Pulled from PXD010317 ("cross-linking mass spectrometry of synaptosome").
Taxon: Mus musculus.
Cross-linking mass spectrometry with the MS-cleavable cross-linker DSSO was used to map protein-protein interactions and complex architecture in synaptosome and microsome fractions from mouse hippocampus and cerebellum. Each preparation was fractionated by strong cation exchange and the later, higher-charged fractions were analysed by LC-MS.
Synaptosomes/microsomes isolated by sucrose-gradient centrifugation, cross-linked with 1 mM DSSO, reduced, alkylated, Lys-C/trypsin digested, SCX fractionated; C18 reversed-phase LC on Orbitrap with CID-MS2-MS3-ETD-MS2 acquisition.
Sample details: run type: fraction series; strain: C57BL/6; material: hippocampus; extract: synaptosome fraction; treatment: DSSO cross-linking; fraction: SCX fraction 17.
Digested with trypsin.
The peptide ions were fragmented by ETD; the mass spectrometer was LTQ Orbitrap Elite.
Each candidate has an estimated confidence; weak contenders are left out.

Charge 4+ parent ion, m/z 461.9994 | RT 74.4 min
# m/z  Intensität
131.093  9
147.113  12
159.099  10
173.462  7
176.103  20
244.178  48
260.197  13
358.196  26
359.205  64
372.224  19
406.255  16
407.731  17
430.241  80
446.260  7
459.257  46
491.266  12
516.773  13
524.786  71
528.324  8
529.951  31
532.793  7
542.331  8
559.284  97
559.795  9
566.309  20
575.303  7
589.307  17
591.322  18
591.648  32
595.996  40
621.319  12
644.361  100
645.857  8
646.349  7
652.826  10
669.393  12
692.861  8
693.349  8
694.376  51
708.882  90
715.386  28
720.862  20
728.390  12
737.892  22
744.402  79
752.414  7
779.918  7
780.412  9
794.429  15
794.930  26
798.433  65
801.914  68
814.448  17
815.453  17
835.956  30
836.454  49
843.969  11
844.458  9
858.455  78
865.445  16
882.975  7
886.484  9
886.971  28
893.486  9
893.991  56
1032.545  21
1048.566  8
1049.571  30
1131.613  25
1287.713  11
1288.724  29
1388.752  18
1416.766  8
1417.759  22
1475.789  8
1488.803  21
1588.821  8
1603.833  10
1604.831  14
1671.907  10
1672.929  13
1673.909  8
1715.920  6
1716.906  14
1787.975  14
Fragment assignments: 147.11 y1 | 260.20 y2 | 446.26 y4 | 575.30 y5 | 131.09 z1 | 244.18 z2 | 359.21 z3 | 430.24 z4 | 559.28 z5 | 715.39 z6 | 358.20 z6²⁺ | 814.45 z7 | 407.73 z7²⁺ | 1048.57 z9 | 524.79 z9²⁺ | 589.31 z10²⁺ | 694.38 z12²⁺ | 737.89 z13²⁺ | 835.96 z15²⁺ | 886.48 z16²⁺ | 591.32 z16³⁺ | 176.10 c2 | 372.22 c4 | 459.26 c5 | 669.39 c7 | 798.43 c8 | 1032.55 c10 | 516.77 c10²⁺ | 1131.61 c11 | 566.31 c11²⁺ | 1287.71 c12 | 644.36 c12²⁺ | 1416.77 c13 | 708.88 c13²⁺ | 744.40 c14²⁺ | 801.91 c15²⁺ | 1715.92 c16 | 858.46 c16²⁺ | 1049.57 z9+H | 1388.75 z12+H | 1475.79 z13+H | 1671.91 z15+H | 815.45 z7 iso1 | 836.45 z15²⁺ iso1
Sequence: GTVPSLPEHPVREADLK
Confidence: confident, 99%
Modified residues: none | Formula: C81H133N23O26 | Precursor mass error: -5.8 ppm | Bonds covered: 13 of 16 | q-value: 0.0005 | Source protein: Calmodulin-regulated spectrin-associated protein 3 (Camsap3, Q80VC9) | Residues: 112-128 | Precursor neutral mass: 1843.968 Da